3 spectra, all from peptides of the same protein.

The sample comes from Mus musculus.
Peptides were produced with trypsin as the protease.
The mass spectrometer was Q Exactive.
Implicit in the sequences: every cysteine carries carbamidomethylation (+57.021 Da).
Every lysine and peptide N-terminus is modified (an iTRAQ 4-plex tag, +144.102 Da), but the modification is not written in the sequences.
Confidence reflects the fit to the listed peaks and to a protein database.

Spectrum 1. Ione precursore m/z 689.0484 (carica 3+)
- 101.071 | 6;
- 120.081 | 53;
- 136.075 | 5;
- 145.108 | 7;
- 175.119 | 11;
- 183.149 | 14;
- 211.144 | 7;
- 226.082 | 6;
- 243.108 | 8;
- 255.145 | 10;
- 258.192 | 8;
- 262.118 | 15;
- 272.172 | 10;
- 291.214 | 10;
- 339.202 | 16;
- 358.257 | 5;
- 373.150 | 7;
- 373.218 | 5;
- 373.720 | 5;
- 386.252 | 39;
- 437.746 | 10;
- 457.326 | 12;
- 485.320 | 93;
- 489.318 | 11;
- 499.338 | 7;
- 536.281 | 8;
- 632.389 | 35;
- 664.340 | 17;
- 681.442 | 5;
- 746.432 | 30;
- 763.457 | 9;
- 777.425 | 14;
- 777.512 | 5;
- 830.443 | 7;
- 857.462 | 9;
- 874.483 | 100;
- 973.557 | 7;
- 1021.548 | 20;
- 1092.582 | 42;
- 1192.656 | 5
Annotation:
imm(Q)	101.071
imm(F)	120.081
imm(Y)	136.075
cleaved tag	145.108
y1	175.119
PL-CO internal	183.149
PL internal	211.144
NQ internal	243.108
y2-NH3	255.145
b1	258.192
FN internal	262.118
y2	272.172
PLQ internal	339.202
a3	358.257
y3	373.218
b3	386.252
y7^2+	437.746
a4	457.326
b4	485.320
y4	536.281
b5	632.389
y5	664.340
b6	746.432
y6	777.425
b7-NH3	857.462
b7	874.483
b8	973.557
y8	1021.548
y9	1092.582
Proposed peptide: LGAVFNQVAFPLQYTPR
ID confidence: very high, 99%

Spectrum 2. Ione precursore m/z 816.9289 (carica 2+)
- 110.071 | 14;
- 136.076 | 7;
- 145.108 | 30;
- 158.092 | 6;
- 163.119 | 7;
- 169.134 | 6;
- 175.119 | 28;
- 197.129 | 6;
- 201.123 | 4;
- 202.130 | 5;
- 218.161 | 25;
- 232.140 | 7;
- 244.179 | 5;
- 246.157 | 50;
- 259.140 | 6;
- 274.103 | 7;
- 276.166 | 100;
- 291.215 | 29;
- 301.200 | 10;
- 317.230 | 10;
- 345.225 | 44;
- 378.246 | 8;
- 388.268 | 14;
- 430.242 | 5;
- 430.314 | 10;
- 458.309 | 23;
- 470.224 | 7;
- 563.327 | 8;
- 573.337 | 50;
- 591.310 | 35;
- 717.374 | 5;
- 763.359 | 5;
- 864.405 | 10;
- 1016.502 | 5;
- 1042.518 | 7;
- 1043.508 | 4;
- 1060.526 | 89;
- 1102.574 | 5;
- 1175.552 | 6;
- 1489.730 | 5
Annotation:
cleaved tag	145.108
y1-NH3	158.092
PV-CO internal	169.134
y1	175.119
PV internal	197.129
VT internal	201.123
a1	218.161
b1	246.157
y2-NH3	259.140
TGD internal	274.103
y2	276.166
a2	317.230
b2	345.225
a3	430.314
b3	458.309
PVTGD internal	470.224
b4	573.337
y5	591.310
y7	763.359
y8	864.405
y10-H2O	1042.518
y10-NH3	1043.508
y10	1060.526
y11	1175.552
Proposed peptide: TVLDPVTGDLSDTR
ID confidence: very high, 99%

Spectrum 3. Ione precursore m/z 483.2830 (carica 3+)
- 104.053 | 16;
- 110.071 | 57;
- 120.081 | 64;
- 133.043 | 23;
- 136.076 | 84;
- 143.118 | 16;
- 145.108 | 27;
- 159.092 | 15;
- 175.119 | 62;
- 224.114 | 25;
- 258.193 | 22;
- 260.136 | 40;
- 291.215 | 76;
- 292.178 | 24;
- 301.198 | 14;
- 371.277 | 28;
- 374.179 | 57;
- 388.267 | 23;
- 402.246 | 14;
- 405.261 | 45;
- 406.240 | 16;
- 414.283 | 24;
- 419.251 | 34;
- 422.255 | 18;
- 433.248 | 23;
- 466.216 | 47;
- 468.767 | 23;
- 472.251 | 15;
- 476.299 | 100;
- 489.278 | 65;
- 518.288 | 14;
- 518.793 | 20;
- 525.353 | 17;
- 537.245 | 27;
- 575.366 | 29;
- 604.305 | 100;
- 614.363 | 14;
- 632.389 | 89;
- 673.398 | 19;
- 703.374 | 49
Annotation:
imm(F)	120.081
cleaved tag	145.108
y1	175.119
b1	292.178
b2	405.261
y4-NH3	472.251
b3	476.299
y4	489.278
b4	575.366
y5	604.305
b5	632.389
y6	703.374
Proposed peptide: FLAVGLVDNTVR
ID confidence: very high, 99%

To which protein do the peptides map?
Splicing factor 3B subunit 3 (Sf3b3, Q921M3).

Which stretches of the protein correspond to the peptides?
FLAVGLVDNTVR (604-615), TVLDPVTGDLSDTR (677-690), LGAVFNQVAFPLQYTPR (770-786).

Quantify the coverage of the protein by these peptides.
In residues: 43 of 1217, or 4%.